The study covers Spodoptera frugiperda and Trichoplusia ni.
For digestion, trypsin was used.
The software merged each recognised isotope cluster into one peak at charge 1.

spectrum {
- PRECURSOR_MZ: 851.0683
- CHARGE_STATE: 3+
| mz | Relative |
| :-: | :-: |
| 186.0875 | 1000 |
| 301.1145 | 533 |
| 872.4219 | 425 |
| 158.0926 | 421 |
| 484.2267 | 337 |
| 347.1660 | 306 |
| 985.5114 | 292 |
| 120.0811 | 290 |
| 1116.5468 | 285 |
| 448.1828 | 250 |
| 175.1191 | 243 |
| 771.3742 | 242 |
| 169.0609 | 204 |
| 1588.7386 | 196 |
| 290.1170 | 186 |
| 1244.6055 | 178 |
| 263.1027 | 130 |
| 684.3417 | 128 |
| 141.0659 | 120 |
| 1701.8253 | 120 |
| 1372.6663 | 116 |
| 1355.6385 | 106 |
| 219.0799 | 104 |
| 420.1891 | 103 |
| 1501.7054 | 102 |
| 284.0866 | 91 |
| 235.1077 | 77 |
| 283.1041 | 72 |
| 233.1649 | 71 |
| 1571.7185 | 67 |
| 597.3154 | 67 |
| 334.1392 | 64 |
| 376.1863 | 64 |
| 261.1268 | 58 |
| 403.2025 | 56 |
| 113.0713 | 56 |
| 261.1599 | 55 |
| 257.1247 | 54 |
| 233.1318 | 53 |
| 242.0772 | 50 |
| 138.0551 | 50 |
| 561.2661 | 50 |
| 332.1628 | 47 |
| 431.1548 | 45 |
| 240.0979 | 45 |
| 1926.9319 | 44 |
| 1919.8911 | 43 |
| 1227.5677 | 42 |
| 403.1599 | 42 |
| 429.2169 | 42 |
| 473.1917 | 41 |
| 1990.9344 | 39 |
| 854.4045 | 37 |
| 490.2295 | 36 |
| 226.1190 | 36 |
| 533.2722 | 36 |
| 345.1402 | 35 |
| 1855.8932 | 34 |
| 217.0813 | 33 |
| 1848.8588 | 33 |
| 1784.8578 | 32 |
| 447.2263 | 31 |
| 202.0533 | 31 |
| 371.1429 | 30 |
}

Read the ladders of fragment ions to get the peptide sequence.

With m/z 851.0683 and charge 3+, the precursor has a neutral mass of 2550.183 Da.

Reading the y ions from the C-terminus, with water plus a proton (19.018) as the start:
y1 175.1191: +156.1013 = R
y3 347.1660: +172.0469 = a gap that may be D + G (this step gives no order)
y4 484.2267: +137.0607 = H
y5 597.3154: +113.0887 = L/I
y6 684.3417: +87.0263 = S
y7 771.3742: +87.0325 = S
y8 872.4219: +101.0477 = T
y9 985.5114: +113.0895 = L/I
y10 1116.5468: +131.0354 = M
y11 1244.6055: +128.0587 = Q
y12 1372.6663: +128.0608 = Q
y13 1501.7054: +129.0391 = E
y14 1588.7386: +87.0332 = S
y15 1701.8253: +113.0867 = L/I
y16 1848.8588: +147.0335 = M(+15.99)
y17 1919.8911: +71.0323 = A
y18 1990.9344: +71.0433 = A
Beyond the last y ion, up to the whole peptide (MH+): 560.26 = a stretch of undetermined residues

From a start of one proton (1.007), the b ions read from the N-terminal end:
b2 186.0875: +185.0802 = a gap that may be A + N, or G + Q (this step gives no order)
b3 301.1145: +115.0270 = D
b4 448.1828: +147.0683 = F
b5 561.2661: +113.0833 = L/I

Combined: [185.0802]DFLAAM(ox)LSEQQMLTSSLH[172.0469]R. These steps give only the mass of each gap. L is written for L/I.

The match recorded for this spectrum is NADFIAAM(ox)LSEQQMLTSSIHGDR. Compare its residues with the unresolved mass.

The gap of 185.0802 is NA, calculated 185.080.
The gap of 172.0469 is GD, calculated 172.048.
The whole peptide comes to 2550.184 Da, against 2550.183 measured.

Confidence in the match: almost certain, 99%
Ions assigned: imm F at 120.0811, a2 at 158.0926, b2-NH3 at 169.0609, y1 at 175.1191, b2 at 186.0875, SE internal at 217.0813, AM(ox) internal at 219.0799, M(ox)L-CO internal at 233.1318, FI-CO internal at 233.1649, DF-CO internal at 235.1077, QQ internal at 257.1247, M(ox)L internal at 261.1268, FI internal at 261.1599, DF internal at 263.1027, b3-H2O at 283.1041, b3-NH3 at 284.0866, AAM(ox) internal at 290.1170, b3 at 301.1145, AM(ox)L internal at 332.1628, ADF internal at 334.1392, SEQ internal at 345.1402, y3 at 347.1660, DFI internal at 376.1863, IAAM(ox) internal at 403.2025, a4 at 420.1891, b4-NH3 at 431.1548, ADFI internal at 447.2263, b4 at 448.1828, y4 at 484.2267, a5 at 533.2722, b5 at 561.2661, y5 at 597.3154, y6 at 684.3417, y7 at 771.3742, y8-H2O at 854.4045, y8 at 872.4219, y9 at 985.5114, y10 at 1116.5468, y11 at 1244.6055, y12-NH3 at 1355.6385, y12 at 1372.6663, y13 at 1501.7054, y14-NH3 at 1571.7185, y14 at 1588.7386, y15 at 1701.8253, y16-CH4SO at 1784.8578, y16 at 1848.8588, y17-CH4SO at 1855.8932, y17 at 1919.8911, y18-CH4SO at 1926.9319, y18 at 1990.9344